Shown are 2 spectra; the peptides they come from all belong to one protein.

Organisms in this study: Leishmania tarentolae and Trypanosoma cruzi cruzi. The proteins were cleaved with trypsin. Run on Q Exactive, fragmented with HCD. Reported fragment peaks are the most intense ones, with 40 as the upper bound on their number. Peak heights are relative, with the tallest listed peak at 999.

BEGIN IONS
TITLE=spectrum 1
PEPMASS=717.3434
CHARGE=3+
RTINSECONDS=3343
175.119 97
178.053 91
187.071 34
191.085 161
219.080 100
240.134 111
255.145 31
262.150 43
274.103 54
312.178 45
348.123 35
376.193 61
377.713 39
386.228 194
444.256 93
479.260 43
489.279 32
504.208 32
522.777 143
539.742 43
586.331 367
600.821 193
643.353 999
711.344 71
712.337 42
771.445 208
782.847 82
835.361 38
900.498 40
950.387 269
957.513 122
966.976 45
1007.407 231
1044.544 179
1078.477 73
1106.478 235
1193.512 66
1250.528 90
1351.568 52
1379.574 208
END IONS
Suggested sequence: SMEERTTDGVSGEKGPLNSR
Match confidence: 0.99
Other candidates: none in contention
Interpreted peaks: [(175.119, "y1"), (187.071, "GE internal"), (191.085, "a2"), (219.080, "b2"), (262.150, "y2"), (274.103, "TDG internal"), (348.123, "b3"), (376.193, "y3"), (377.713, "y7-NH3²⁺"), (386.228, "y7²⁺"), (479.260, "y9²⁺"), (489.279, "y4"), (504.208, "b9²⁺"), (522.777, "y10²⁺"), (586.331, "y5"), (600.821, "y12²⁺"), (643.353, "y6"), (711.344, "precursor-H2O³⁺"), (771.445, "y7"), (782.847, "b15²⁺"), (835.361, "b7"), (900.498, "y8"), (950.387, "b8"), (957.513, "y9"), (1007.407, "b9"), (1044.544, "y10"), (1078.477, "a10"), (1106.478, "b10"), (1193.512, "b11"), (1250.528, "b12"), (1379.574, "b13")]

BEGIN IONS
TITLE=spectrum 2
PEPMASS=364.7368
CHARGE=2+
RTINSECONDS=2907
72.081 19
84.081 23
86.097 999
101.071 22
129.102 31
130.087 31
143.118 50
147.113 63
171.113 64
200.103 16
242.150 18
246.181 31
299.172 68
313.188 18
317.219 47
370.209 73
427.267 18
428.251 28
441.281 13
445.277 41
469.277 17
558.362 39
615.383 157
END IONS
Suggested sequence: LGIQAVK
Match confidence: 0.99
Other candidates: none in contention
Interpreted peaks: [(72.081, "immonium V"), (84.081, "immonium K-NH3"), (86.097, "immonium L/I"), (101.071, "immonium Q"), (129.102, "y1-H2O"), (130.087, "y1-NH3"), (143.118, "a2"), (147.113, "y1"), (171.113, "b2"), (200.103, "QA internal"), (242.150, "IQ internal"), (246.181, "y2"), (299.172, "GIQ internal"), (313.188, "IQA internal"), (317.219, "y3"), (370.209, "GIQA internal"), (427.267, "y4-H2O"), (428.251, "y4-NH3"), (445.277, "y4"), (558.362, "y5"), (615.383, "y6")]

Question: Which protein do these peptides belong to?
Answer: Uncharacterized protein (LtaPh_3120300, A0A640KQ07, Leishmania tarentolae).

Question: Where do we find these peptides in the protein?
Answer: SMEERTTDGVSGEKGPLNSR (275-294), LGIQAVK (300-306).

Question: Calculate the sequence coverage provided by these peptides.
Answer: Covered: 27 of 321 residues = 8%.